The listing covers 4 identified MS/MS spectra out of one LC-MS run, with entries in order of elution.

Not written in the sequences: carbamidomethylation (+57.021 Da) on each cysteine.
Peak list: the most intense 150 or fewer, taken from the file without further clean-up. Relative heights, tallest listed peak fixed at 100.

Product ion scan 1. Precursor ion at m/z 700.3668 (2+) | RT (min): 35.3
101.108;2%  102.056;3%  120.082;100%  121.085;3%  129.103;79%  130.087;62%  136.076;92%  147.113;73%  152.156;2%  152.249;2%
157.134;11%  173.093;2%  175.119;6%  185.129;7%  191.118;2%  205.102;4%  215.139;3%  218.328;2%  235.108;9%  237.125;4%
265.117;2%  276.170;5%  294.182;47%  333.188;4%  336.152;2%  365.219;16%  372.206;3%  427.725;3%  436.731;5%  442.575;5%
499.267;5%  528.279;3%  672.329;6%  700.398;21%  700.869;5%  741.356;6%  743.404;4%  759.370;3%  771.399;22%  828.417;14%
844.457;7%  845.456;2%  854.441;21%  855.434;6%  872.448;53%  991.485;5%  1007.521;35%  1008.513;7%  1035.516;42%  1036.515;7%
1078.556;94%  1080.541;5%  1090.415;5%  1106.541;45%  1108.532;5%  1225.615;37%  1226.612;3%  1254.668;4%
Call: IAERDSVTYAFK (99%)
Molecular formula: C63H98N16O20
Calculated monoisotopic mass: 1398.7143 Da
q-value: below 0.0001
Fragment annotation: 147.113: y1; 294.182: y2; 365.219: y3; 528.279: y4; 185.129: b2; 672.329: b6; 771.399: b7; 872.448: b8; 436.731: b8^2+; 1035.516: b9; 1106.541: b10; 129.103: y1-H2O; 130.087: y1-NH3; 276.170: y2-H2O; 854.441: b8-H2O; 855.434: b8-NH3; 427.725: b8-H2O^2+; 157.134: a2; 743.404: a7; 844.457: a8; 1007.521: a9; 1078.556: a10; 235.108: internal YA; 237.125: internal TY-CO; 265.117: internal TY; 101.108: K immonium; 102.056: E immonium; 120.082: F immonium; 136.076: Y immonium; 121.085: F immonium isotope; 845.456: a8 isotope; 1036.515: b9 isotope

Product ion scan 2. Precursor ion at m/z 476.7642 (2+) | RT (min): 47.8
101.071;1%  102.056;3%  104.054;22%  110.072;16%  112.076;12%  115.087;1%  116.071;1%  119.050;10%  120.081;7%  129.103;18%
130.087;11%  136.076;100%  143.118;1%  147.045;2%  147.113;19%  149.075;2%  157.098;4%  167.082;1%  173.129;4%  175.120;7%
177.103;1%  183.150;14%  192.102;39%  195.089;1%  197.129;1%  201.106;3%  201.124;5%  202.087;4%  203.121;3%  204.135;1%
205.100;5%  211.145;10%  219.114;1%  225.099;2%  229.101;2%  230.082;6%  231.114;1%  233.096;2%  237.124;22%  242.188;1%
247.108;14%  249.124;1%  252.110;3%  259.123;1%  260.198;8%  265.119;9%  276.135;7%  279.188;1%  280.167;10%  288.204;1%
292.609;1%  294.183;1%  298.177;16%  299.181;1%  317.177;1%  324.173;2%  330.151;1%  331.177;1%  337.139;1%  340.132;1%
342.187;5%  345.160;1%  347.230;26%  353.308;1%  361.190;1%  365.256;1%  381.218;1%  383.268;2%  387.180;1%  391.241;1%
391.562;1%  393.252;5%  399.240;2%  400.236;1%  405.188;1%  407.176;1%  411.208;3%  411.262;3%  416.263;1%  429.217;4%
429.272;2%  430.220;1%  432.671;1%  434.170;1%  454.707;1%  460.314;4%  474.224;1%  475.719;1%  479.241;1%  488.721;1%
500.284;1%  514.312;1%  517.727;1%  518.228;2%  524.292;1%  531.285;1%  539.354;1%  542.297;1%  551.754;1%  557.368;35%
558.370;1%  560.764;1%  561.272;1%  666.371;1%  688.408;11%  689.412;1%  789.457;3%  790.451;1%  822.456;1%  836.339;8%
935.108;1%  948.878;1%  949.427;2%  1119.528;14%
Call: YTMPISLK (99%)
Molecular formula: C44H73N9O12S
Calculated monoisotopic mass: 951.5099 Da
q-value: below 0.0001
Fragment annotation: 147.113: y1; 260.198: y2; 347.230: y3; 460.314: y4; 557.368: y5; 279.188: y5^2+; 688.408: y6; 789.457: y7; 265.119: b2; 129.103: y1-H2O; 130.087: y1-NH3; 242.188: y2-H2O; 539.354: y5-H2O; 247.108: b2-H2O; 237.124: a2; 173.129: internal IS-CO; 183.150: internal PI-CO; 201.106: internal MP-CO; 201.124: internal IS; 205.100: internal TM-CO; 211.145: internal PI; 229.101: internal MP; 233.096: internal TM; 280.167: internal PIS-H2O; 298.177: internal PIS; 330.151: internal TMP; 342.187: internal MPI; 411.262: internal PISL; 429.217: internal MPIS; 104.054: M immonium; 136.076: Y immonium; 299.181: internal PIS isotope; 430.220: internal MPIS isotope; 558.370: y5 isotope; 689.412: y6 isotope

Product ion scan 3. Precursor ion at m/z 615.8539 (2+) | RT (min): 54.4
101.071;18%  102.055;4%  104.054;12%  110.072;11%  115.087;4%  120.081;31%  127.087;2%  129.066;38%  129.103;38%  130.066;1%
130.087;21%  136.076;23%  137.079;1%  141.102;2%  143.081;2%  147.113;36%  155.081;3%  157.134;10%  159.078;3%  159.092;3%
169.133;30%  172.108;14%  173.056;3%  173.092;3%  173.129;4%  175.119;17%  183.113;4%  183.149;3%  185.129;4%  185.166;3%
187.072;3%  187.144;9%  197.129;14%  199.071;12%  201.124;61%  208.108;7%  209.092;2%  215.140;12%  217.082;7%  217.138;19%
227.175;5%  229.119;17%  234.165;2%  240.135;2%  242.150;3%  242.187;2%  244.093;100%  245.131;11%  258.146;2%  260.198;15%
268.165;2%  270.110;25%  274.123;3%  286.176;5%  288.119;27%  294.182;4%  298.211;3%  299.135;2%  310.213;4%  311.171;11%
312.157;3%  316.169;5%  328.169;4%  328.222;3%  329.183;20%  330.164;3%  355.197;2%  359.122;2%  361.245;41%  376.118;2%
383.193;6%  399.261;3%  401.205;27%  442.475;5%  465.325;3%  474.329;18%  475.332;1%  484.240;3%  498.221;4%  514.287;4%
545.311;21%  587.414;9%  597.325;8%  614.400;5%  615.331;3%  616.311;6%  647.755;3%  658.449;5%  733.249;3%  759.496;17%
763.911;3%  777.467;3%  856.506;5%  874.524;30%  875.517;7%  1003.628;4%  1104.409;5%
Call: AGDIDTAIITLK (99%)
Molecular formula: C54H95N13O19
Calculated monoisotopic mass: 1229.6867 Da
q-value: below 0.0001
Fragment annotation: 147.113: y1; 260.198: y2; 361.245: y3; 474.329: y4; 587.414: y5; 658.449: y6; 759.496: y7; 874.524: y8; 129.066: b2; 244.093: b3; 129.103: y1-H2O; 130.087: y1-NH3; 242.187: y2-H2O; 856.506: y8-H2O; 101.071: a2; 268.165: internal TAI-H2O; 270.110: internal DTA-H2O; 286.176: internal TAI; 288.119: internal DTA; 298.211: internal AII; 310.213: internal IIT-H2O; 312.157: internal IDT-H2O; 328.222: internal IIT; 330.164: internal IDT; 399.261: internal TAII; 401.205: internal IDTA; 475.332: y4 isotope

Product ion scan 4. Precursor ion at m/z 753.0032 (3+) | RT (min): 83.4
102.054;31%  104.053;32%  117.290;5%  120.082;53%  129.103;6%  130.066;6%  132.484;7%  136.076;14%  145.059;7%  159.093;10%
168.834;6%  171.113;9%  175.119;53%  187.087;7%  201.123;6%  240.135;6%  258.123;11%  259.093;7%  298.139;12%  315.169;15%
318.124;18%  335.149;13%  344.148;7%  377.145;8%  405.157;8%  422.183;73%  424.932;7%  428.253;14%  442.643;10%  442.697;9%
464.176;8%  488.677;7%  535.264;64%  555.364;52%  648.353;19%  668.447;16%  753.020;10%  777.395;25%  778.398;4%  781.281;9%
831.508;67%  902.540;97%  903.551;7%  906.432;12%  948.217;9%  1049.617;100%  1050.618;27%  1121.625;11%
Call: AWGVSNFDIDDMEELLSCR (90%)
Molecular formula: C96H145N25O34S2
Calculated monoisotopic mass: 2255.9827 Da
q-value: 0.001
Fragment annotation: 175.119: y1; 335.149: y2; 422.183: y3; 535.264: y4; 648.353: y5; 777.395: y6; 906.432: y7; 258.123: b2; 318.124: y2-NH3; 405.157: y3-NH3; 201.123: internal LS; 259.093: internal EE; 344.148: internal DID; 377.145: internal NFD; 464.176: internal SNFD; 102.054: E immonium; 104.053: M immonium; 120.082: F immonium; 159.093: W immonium; 778.398: y6 isotope

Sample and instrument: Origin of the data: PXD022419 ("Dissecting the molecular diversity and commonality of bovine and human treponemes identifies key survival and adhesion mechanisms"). The sample: material: cell pellet. Proteins were cut into peptides with trypsin. Instrument of acquisition: Q Exactive.